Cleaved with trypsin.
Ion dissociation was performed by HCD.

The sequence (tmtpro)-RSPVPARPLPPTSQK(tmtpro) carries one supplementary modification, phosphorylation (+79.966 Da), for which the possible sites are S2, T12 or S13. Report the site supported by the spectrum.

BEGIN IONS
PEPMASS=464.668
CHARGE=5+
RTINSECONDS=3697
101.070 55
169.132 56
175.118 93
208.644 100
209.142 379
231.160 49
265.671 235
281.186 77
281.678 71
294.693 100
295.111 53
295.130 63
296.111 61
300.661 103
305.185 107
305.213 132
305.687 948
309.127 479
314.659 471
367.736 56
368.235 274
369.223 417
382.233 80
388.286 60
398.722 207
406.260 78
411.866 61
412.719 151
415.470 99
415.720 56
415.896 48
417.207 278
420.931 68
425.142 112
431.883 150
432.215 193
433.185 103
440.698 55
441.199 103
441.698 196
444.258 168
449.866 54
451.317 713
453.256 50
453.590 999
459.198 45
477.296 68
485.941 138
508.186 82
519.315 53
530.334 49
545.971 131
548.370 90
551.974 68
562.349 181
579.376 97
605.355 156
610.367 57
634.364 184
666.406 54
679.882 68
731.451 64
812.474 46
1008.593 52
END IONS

The ions b2²⁺ at 314.659, b4²⁺ at 412.719 and b9³⁺ at 453.590 fit S2 and not T12. With the modification on S2 there is a fit to b2²⁺ at 314.659, b4²⁺ at 412.719 and b9³⁺ at 453.590; with it on S13 there is not. The modification is located at S2, i.e. (tmtpro)-RS(ph)PVPARPLPPTSQK(tmtpro).

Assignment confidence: 0.99
Annotation: 451.32: y1 +K(tmtpro), 579.38: y2 +Q, 666.41: y3 +S, 231.16: b1²⁺ +(tmtpro)-R, 314.66: b2²⁺ +S(ph), 412.72: b4²⁺ +PV, 415.90: b8³⁺, 679.88: b9²⁺ +L, 453.59: b9³⁺, 485.94: b10³⁺ +P, 551.97: b12³⁺ +PT, 562.35: y2-NH3, 281.68: y2-NH3²⁺, 530.33: b2-H3PO4, 265.67: b2-H3PO4²⁺, 101.07: Q immonium, 305.21: tag ion